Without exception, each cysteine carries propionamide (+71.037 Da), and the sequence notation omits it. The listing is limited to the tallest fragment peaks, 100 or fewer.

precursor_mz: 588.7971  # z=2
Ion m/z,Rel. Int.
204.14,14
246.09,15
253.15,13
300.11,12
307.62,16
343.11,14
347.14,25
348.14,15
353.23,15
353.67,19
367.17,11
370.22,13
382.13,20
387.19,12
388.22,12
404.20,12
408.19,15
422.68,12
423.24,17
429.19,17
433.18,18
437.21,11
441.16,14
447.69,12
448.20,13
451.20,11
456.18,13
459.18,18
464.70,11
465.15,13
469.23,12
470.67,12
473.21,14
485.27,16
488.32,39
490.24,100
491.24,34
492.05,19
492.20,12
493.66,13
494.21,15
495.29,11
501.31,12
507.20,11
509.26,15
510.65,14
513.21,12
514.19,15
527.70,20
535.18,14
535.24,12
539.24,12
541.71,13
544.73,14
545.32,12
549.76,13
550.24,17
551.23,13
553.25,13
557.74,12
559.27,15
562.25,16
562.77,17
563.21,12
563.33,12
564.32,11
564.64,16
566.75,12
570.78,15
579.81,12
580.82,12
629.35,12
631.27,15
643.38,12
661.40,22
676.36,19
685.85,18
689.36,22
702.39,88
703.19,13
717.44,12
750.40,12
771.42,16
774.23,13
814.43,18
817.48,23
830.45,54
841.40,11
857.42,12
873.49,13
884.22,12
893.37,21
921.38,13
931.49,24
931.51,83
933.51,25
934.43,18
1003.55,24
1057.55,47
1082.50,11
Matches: {"CATQLVWER": "90%"}
Modified residues: only the fixed ones | Cleavages seen: 4 of 8 | Observed mass: 1175.580 Da | Residues whose order the peaks leave open: C1-A2, L5-V6, W7-R9
Assigned peaks: y3 = 490.24, y5 = 702.39, y6 = 830.45, y7 = 931.51, b2 = 246.09, b3 = 347.14, y3-NH3 = 473.21

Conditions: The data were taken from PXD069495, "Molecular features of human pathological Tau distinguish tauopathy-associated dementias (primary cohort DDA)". The analysed material came from Homo sapiens. Experimental condition: material: cerebral cortex; clinical group: chronic traumatic encephalopathy; extract: sarkosyl-insoluble fraction. The sample was digested using trypsin. Instrument: timsTOF Pro.